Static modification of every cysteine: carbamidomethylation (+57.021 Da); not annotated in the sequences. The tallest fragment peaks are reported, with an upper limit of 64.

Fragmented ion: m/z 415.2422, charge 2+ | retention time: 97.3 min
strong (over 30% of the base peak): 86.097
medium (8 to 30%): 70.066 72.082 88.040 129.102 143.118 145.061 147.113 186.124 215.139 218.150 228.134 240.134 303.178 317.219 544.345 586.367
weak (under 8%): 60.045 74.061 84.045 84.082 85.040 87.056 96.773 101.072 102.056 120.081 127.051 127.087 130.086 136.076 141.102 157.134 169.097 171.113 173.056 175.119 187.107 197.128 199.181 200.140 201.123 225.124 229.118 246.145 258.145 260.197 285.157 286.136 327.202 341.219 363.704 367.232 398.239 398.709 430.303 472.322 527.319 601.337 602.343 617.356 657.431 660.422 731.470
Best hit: DGLNLVAK
ID confidence: very strong, 99%
Not ruled out: none
PTMs: none
Formula: C36H64N10O12
Error: -0.8 ppm
Intensity explained: 65%
Cleavages seen: 6 of 7
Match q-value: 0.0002
Identified fragments: 86.097: immonium L/I, 544.345: y5, 218.150: y2, 88.040: a1, 143.118: internal-GL-CO, 147.113: y1, 72.082: immonium V, 129.102: y1-H2O, 317.219: y3, 145.061: a2, 228.134: internal-LN, 430.303: y4, 200.140: y2-H2O, 173.056: b2, 171.113: internal-GL, 327.202: internal-NLV, 130.086: y1-NH3, 84.082: immonium K-NH3, 87.056: immonium N, 527.319: y5-NH3, 286.136: b3, 657.431: y6, 258.145: a3, 285.157: internal-GLN, 398.239: internal-GLNL, 201.123: y2-NH3, 341.219: internal-LNL

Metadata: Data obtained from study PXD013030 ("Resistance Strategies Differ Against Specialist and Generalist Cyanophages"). The sample: organism: Synechococcus; treatment: cyanophage infection. Enzyme: trypsin. The measurements used Q Exactive as the mass spectrometer and HCD for fragmentation.